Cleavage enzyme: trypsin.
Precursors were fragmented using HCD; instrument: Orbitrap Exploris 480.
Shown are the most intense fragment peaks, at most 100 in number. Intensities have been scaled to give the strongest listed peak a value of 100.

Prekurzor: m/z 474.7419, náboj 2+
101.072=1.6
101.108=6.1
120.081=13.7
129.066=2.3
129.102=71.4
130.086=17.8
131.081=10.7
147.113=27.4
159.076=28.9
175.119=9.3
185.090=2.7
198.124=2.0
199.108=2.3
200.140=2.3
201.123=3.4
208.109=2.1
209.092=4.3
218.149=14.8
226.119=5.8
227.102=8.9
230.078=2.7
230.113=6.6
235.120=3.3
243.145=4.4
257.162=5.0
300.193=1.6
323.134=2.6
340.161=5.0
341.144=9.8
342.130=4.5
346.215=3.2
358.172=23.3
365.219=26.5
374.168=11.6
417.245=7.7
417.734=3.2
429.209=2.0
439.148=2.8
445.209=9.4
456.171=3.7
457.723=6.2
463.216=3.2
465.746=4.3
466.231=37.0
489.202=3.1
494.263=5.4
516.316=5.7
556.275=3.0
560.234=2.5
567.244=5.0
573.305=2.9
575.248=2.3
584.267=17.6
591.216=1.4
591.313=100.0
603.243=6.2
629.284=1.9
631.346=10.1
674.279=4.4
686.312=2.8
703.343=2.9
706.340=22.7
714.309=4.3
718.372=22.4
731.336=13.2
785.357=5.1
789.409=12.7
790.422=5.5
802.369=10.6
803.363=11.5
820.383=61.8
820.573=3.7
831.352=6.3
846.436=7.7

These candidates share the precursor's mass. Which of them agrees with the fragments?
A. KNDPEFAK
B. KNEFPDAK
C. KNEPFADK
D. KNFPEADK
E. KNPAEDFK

Best fit: A
Matched b and y ions: 12 for A, 7 for B, 6 for C, 5 for D and 5 for E.

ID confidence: 0.99
Ions assigned: 101.108 is a1, 120.081 is immonium F, 129.102 is y1-H2O, 130.086 is y1-NH3, 147.113 is y1, 199.108 is PE-CO internal, 200.140 is y2-H2O, 201.123 is y2-NH3, 209.092 is PE-H2O internal, 218.149 is y2, 226.119 is b2-NH3, 227.102 is PE internal, 230.078 is ND internal, 243.145 is b2, 340.161 is b3-H2O, 341.144 is b3-NH3, 342.130 is DPE internal, 358.172 is b3, 365.219 is y3, 374.168 is PEF internal, 445.209 is PEFA internal, 456.171 is NDPE internal, 466.231 is precursor-NH3++, 494.263 is y4, 556.275 is a5, 567.244 is b5-NH3, 573.305 is y5-H2O, 584.267 is b5, 591.313 is y5, 703.343 is a6, 706.340 is y6, 714.309 is b6-NH3, 731.336 is b6, 802.369 is b7, 803.363 is y7-NH3, 820.383 is y7